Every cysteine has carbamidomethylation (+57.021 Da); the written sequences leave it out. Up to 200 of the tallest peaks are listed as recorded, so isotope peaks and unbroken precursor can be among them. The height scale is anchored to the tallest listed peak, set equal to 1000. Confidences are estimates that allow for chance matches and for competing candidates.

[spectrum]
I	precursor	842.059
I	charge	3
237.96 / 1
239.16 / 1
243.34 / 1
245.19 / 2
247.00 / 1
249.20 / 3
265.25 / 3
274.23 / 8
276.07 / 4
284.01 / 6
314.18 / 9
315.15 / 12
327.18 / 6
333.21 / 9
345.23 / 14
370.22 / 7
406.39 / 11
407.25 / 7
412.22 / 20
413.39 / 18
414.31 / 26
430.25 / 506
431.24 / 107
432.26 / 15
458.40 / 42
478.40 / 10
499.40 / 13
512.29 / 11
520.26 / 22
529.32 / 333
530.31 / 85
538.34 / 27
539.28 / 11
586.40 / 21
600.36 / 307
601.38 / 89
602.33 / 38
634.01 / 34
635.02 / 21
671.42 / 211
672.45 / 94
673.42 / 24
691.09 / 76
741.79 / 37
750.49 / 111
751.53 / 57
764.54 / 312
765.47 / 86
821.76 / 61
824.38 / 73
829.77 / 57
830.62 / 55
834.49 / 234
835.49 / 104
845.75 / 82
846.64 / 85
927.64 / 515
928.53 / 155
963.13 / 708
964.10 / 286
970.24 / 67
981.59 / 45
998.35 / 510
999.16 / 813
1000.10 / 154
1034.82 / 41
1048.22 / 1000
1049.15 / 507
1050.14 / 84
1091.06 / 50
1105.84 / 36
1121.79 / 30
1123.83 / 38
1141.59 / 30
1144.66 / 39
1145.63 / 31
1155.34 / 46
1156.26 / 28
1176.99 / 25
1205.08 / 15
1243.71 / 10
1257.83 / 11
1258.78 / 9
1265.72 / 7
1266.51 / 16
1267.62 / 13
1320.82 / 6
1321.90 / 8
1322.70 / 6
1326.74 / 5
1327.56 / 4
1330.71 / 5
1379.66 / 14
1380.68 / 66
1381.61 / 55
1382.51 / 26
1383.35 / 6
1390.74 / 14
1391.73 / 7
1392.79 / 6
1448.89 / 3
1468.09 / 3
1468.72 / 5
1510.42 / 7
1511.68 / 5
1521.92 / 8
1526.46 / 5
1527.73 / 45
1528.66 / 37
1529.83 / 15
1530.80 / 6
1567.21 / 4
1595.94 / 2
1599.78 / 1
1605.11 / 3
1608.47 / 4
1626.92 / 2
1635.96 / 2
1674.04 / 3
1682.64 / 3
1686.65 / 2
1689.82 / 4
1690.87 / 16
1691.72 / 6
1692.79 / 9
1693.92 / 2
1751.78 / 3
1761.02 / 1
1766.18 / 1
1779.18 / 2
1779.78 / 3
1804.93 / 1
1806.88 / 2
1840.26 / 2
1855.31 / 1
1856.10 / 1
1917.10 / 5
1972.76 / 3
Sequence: (carb)-AAEVWMDEYKNFYYAAVPSAR (prob. 60%); or AAEVWMDEYK(carb)NFYYAAVPSAR (prob. 5%)
Observed mass: 2523.155 Da
Fragment annotation (top candidate): 430.25 y4, 529.32 y5, 600.36 y6, 671.42 y7, 834.49 y8, 1144.66 y10, 1105.84 y18^2, 414.31 b4, 634.01 b10^2, 1380.68 b11, 691.09 b11^2, 1527.73 b12, 764.54 b12^2, 845.75 b13^2, 927.64 b14^2, 998.35 b16^2, 1048.22 b17^2, 963.13 y16^2 or b15^2, 431.24 y4 M+1, 530.31 y5 M+1, 601.38 y6 M+1, 672.45 y7 M+1, 835.49 y8 M+1, 1145.63 y10 M+1, 1381.61 b11 M+1, 1528.66 b12 M+1

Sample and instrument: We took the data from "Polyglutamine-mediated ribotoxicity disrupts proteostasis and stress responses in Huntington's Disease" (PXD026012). The study covers Homo sapiens and Mus musculus. Experimental condition: method: CID, ion trap MS/MS peak list (MaxQuant). The peptides result from digestion with trypsin. Fragment m/z values are accurate only to about 0.5.